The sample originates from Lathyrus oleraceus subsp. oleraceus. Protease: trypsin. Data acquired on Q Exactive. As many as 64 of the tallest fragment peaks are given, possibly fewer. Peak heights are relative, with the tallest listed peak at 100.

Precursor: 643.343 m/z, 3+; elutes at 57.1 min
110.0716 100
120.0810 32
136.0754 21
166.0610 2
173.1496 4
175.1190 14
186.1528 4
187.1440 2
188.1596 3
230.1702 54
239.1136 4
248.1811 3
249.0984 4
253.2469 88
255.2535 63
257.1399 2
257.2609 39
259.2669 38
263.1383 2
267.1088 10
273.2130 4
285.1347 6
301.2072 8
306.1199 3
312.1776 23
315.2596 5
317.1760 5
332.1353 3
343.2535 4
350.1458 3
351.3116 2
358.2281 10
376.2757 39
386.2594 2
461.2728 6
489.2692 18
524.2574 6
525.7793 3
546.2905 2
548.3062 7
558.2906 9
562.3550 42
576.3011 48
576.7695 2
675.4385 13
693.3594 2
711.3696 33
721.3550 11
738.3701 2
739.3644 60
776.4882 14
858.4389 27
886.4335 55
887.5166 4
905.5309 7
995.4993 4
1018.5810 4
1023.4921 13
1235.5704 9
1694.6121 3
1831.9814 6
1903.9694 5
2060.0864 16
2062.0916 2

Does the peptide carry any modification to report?
Yes, as follows: a TMT 6/10/11-plex tag on the N-terminus and a TMT 6/10/11-plex tag on K12.

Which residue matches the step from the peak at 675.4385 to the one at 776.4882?
The match is threonine (T): gap 101.0497, residue mass 101.0477.

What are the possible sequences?
[+229.1629]-AGMSYFHETIWK[+229.1629]
P(correct): 99%

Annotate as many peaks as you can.
110.0716 -> imm(H); 120.0810 -> imm(F); 136.0754 -> imm(Y); 230.1702 -> intact tag; 239.1136 -> HE-CO internal; 249.0984 -> HE-H2O internal; 257.1399 -> FH-CO internal; 267.1088 -> HE internal; 273.2130 -> a1; 285.1347 -> FH internal; 301.2072 -> b1; 358.2281 -> b2; 376.2757 -> y1; 461.2728 -> a3; 489.2692 -> b3; 548.3062 -> a4; 558.2906 -> b4-H2O; 562.3550 -> y2; 576.3011 -> b4; 576.7695 -> b8²⁺; 675.4385 -> y3; 711.3696 -> y9-H2O²⁺; 721.3550 -> b5-H2O; 739.3644 -> b5; 776.4882 -> y4; 858.4389 -> a6; 886.4335 -> b6; 887.5166 -> y5-H2O; 905.5309 -> y5; 995.4993 -> a7; 1023.4921 -> b7; 1235.5704 -> b9-H2O

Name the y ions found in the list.
y1, y2, y3, y4 and y5.

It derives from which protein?
Phosphoenolpyruvate carboxylase (P51062, Pisum sativum), residues 237 to 248; it is shared, with other genes numbering 4.